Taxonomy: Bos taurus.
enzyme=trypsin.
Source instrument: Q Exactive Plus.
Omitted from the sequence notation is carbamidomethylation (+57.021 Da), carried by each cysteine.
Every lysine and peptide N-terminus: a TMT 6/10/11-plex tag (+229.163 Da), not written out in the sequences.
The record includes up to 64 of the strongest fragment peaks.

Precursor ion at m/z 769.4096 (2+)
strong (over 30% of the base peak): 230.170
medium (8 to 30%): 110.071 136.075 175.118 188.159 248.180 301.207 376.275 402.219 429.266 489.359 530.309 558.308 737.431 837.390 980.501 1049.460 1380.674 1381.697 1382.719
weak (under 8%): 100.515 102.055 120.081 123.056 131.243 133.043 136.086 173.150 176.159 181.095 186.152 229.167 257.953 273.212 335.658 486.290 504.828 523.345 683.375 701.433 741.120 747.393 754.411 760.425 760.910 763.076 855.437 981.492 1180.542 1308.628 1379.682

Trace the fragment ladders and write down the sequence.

The precursor, m/z 769.4096 with charge state 2+, has neutral mass 1536.805 Da.

The y ladder begins at 19.018 (water plus a proton) and is read from the C-terminus:
y1 376.275: +357.257 = K(+229.16)
y2 523.345: +147.070 = F
y3 683.375: +160.030 = C(+57.02)
y4 754.411: +71.036 = A
y6 980.501: +226.090 = perhaps E + P (order unknown)
From the final y ion to the whole peptide (MH+): 557.31 = an unassigned stretch

b series (read from the N-terminus; start 1.007, a proton):
b1 301.207: +300.200 = A with the terminal +229.16
b2 429.266: +128.059 = Q
b3 558.308: +129.042 = E
b? 855.437: +297.129 = an unassigned stretch
MH+ less water exceeds the last b ion by 664.36, corresponding to an unassigned stretch

Sequence with mass gaps: AQE[226.090]ACFK.

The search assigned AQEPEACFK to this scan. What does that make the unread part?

226.090 Da is PE, whose residues add up to 226.095.
The whole peptide comes to 1536.801 Da, against 1536.805 measured.

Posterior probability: 99%
Fragment matches:
- y1, 376.28
- y2, 523.35
- y3, 683.38
- y4, 754.41
- y6, 980.50
- b1, 301.21
- b2, 429.27
- b3, 558.31
- b6, 855.44
- a1, 273.21
- a3, 530.31
- imm. E, 102.06
- imm. F, 120.08
- imm. C(cam), 133.04
- cleaved tag, 230.17